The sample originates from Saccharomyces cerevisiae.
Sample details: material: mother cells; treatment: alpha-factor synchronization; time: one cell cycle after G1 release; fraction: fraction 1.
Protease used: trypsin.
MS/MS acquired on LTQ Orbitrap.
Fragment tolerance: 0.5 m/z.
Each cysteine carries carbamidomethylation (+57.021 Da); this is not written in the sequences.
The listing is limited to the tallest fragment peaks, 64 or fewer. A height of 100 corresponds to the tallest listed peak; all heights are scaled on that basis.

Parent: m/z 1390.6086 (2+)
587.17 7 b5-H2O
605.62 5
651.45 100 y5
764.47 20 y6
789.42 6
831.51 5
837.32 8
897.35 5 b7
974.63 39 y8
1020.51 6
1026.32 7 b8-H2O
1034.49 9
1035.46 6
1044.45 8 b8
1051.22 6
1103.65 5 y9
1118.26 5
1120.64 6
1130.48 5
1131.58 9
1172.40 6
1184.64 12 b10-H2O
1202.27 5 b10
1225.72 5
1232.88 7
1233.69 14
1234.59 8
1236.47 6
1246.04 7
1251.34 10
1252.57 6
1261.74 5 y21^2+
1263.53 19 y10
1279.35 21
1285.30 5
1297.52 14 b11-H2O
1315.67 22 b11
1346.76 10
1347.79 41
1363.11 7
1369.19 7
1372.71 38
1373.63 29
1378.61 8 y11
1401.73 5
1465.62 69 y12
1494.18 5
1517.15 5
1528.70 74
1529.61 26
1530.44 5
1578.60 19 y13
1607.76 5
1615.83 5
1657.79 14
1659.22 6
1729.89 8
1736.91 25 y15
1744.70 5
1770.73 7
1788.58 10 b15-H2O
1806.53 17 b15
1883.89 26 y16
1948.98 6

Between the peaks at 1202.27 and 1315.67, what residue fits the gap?
Delta = 113.40; match: leucine or isoleucine (L/I) (residue mass 113.08).

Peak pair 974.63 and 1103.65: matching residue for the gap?
A difference of 129.02 is observed; it matches glutamate (E), residue mass 129.04.

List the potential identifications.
{"EECADYEFGTLSDCEPIIPMYLK": 0.99}

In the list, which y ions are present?
y5, y6, y8, y9, y10, y11, y12, y13, y15, y16 and y21.